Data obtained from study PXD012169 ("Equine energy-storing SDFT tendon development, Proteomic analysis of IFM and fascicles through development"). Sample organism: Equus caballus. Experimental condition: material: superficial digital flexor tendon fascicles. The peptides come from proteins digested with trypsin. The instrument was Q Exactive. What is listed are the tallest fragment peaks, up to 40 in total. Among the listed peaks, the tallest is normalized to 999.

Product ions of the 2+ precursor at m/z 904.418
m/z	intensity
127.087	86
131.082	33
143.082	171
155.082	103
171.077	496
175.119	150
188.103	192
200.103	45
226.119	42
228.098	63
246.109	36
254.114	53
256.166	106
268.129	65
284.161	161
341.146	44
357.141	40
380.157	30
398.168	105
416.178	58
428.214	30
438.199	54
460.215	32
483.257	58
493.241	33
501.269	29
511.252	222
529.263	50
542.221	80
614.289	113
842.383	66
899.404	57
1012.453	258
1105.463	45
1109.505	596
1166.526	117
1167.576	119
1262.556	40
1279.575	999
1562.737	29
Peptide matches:
1. SGTP(ox)GLP(ox)GPP(ox)GPMGPP(ox)GDR (prob. 75%)
Peaks accounted for:
127.087 int. GP-CO
143.082 int. P(ox)G-CO
155.082 int. GP
171.077 int. P(ox)G
175.119 y1
228.098 b3-H2O
246.109 b3
268.129 int. P(ox)GP
284.161 int. P(ox)GL
341.146 b4-H2O
398.168 b5-H2O
416.178 b5
438.199 int. P(ox)GPP(ox)G
460.215 y4
501.269 a6
511.252 b6-H2O
529.263 b6
614.289 y6
842.383 y8
899.404 y9
1012.453 y10
1109.505 y11
1166.526 y12
1262.556 y13-NH3
1279.575 y13
1562.737 y16